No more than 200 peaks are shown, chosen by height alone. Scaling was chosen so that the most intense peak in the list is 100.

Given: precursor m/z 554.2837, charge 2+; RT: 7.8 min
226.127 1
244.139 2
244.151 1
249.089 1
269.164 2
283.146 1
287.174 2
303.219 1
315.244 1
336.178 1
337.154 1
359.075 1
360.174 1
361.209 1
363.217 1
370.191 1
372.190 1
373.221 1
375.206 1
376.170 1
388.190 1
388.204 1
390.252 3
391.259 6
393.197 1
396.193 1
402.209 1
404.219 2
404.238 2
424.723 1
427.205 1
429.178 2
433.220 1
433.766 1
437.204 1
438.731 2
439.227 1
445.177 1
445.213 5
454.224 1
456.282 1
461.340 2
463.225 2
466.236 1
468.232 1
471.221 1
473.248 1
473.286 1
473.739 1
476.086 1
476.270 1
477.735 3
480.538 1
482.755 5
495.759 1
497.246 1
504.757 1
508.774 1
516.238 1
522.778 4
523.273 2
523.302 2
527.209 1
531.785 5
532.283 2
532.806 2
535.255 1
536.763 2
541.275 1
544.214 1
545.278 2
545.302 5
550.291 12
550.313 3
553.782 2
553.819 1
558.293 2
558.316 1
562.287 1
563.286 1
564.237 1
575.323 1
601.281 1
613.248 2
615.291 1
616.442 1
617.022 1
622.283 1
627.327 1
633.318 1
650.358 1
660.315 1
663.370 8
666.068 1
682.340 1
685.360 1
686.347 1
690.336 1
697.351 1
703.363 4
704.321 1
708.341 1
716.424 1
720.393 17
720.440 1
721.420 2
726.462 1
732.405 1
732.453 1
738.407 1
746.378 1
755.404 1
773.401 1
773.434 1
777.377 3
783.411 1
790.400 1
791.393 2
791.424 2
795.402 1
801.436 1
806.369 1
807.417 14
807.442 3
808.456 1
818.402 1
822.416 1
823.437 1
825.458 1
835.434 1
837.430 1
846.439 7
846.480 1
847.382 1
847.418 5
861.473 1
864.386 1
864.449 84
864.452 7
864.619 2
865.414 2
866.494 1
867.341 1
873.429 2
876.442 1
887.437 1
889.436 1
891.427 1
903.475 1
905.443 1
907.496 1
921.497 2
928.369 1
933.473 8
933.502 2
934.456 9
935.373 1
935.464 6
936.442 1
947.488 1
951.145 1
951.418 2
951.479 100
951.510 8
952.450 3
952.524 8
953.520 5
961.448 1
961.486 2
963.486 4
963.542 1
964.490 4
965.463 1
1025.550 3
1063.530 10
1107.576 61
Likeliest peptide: (cam)-VSGSGIC(cam)SKR, very likely
Modifications: carbamidomethylation on the N-terminus and carbamidomethylation on C7
Formula: C43H78N16O16S
Mass error: +2.3 ppm
Intensity explained: 61%
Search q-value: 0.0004
Identified fragments:
- 283.146: b3-H2O
- 303.219: y2
- 373.221: y3-NH3
- 376.170: internal-C(cam)SK
- 388.190: b4
- 390.252: y3
- 404.219: y7++
- 427.205: b5-H2O
- 445.213: b5
- 545.278: p-H2O++
- 550.291: y4
- 558.293: b6
- 663.370: y5
- 703.363: y6-NH3
- 720.393: y6
- 790.400: y7-NH3
- 807.417: y7
- 846.439: y8-H2O
- 847.418: y8-NH3
- 864.449: y8
- 933.473: y9-H2O
- 934.456: y9-NH3
- 935.464: y9-NH3 iso1
- 951.479: y9
- 1107.576: p

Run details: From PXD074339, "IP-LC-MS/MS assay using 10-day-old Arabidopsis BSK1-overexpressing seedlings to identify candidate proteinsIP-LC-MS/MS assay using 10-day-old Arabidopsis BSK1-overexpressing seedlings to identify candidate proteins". Species of origin: Arabidopsis thaliana. Enzymatic digestion was performed using trypsin. Spectra were acquired by CID fragmentation; the instrument was timsTOF Pro.